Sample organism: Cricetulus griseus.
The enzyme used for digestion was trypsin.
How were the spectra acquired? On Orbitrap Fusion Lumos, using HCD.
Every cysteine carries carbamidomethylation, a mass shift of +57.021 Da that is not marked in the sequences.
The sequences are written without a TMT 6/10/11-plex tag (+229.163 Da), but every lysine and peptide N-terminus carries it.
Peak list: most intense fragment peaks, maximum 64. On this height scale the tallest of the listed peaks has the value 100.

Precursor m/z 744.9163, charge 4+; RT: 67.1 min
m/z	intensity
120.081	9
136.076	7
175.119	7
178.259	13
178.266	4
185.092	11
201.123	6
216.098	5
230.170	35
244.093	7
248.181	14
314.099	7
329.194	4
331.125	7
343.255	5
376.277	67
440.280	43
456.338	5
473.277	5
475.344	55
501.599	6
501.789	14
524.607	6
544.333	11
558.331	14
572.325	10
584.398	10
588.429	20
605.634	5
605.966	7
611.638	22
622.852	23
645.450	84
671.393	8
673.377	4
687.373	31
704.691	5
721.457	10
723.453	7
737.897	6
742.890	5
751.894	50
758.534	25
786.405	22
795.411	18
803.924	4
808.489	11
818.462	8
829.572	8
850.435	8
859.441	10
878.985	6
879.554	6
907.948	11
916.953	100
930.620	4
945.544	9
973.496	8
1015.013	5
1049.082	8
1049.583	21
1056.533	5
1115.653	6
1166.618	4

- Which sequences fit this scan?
  * ILQHSHGIEEESQDLTTALGLVK [99%]

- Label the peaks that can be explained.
  376.28 (y1) | 475.34 (y2) | 588.43 (y3) | 645.45 (y4) | 758.53 (y5) | 829.57 (y6) | 930.62 (y7) | 343.26 (b1) | 456.34 (b2) | 584.40 (b3) | 721.46 (b4) | 808.49 (b5) | 945.54 (b6) | 473.28 (b6++) | 501.79 (b7++) | 1115.65 (b8) | 558.33 (b8++) | 622.85 (b9++) | 687.37 (b10++) | 751.89 (b11++) | 501.60 (b11+++) | 795.41 (b12++) | 859.44 (b13++) | 916.95 (b14++) | 611.64 (b14+++) | 973.50 (b15++) | 742.89 (b11-H2O++) | 786.41 (b12-H2O++) | 850.44 (b13-H2O++) | 907.95 (b14-H2O++) | 1015.01 (b16-H2O++) | 216.10 (int. SQ) | 244.09 (int. QD) | 331.13 (int. SQD) | 230.17 (whole tag)

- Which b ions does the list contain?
  b1, b2, b3, b4, b5, b6, b7, b8, b9, b10, b11, b12, b13, b14 and b15.

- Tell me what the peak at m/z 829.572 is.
  The ion y6 gives the peak at m/z 829.572; it corresponds to the last 6 residues (ALGLVK), charge 1+.

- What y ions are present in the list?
  y1, y2, y3, y4, y5, y6 and y7.

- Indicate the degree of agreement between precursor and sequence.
  Theoretical m/z = 744.9156, thus error = +0.9 ppm.